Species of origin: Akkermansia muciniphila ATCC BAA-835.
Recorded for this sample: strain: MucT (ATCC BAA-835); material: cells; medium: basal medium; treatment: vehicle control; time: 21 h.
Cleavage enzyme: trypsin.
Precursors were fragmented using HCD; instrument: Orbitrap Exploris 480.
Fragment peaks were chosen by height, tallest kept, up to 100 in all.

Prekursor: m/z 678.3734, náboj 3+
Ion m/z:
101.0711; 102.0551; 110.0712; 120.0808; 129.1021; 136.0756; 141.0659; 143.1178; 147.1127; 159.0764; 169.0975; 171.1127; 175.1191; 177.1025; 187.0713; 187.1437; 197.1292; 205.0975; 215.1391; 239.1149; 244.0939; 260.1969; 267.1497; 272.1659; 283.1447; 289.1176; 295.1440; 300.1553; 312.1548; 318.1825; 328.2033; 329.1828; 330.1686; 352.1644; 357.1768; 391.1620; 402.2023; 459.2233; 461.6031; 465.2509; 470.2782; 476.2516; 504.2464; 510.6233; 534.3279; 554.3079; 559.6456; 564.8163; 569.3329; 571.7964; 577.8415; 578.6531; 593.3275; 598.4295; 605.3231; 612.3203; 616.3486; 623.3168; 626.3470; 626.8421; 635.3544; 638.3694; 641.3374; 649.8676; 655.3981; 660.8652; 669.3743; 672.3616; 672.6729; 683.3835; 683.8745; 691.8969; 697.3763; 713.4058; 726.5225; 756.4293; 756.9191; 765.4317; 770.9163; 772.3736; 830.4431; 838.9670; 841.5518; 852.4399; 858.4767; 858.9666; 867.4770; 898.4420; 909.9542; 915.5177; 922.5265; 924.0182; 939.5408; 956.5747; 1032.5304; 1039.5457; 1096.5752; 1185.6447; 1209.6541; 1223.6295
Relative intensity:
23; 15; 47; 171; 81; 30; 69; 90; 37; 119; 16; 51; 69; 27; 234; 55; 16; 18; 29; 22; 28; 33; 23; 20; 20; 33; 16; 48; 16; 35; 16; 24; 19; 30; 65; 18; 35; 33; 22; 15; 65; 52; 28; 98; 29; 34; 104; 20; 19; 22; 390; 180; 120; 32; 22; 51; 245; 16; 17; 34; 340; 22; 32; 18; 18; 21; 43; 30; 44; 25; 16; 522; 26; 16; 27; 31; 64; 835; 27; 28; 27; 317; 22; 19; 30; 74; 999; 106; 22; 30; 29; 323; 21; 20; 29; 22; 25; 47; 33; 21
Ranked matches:
#1 GELGFFLDSKGGGLPNRLR	very high, 99%
Mods: none
Chemical formula: C91H145N27O26
Monoisotopic mass: 2032.0854 Da
Mass error: +6.4 ppm
Explained intensity: 75%
Taxon: Akkermansia muciniphila
Order taken from the database: G1-E2, G11-L14, P15-L18
Ion assignments:
175.12,y1
655.40,y5
328.20,y5 2+
939.54,y9
470.28,y9 2+
534.33,y10 2+
577.84,y11 2+
635.35,y12 2+
691.90,y13 2+
765.43,y14 2+
838.97,y15 2+
867.48,y16 2+
578.65,y16 3+
924.02,y17 2+
616.35,y17 3+
187.07,b2
300.16,b3
357.18,b4
504.25,b5
638.37,y5-NH3
922.53,y9-NH3
569.33,y11-NH3 2+
626.35,y12-H2O 2+
626.84,y12-NH3 2+
683.38,y13-NH3 2+
756.43,y14-H2O 2+
756.92,y14-NH3 2+
858.48,y16-H2O 2+
858.97,y16-NH3 2+
159.08,a2
329.18,a4
476.25,a5
672.36,precursor-H2O 3+
143.12,int LG-CO
171.11,int LG
177.10,int GF-CO
205.10,int GF
267.15,int FF-CO
295.14,int FF
318.18,int LGF
352.16,int GFF
465.25,int LGFF
102.06,imm E
120.08,imm F
Likely also present: AGRTDVLKVMNEAIAAPAQMSPNAPR [z=4] - y5 554.31, y6 641.34, y7 772.37, b11 1185.64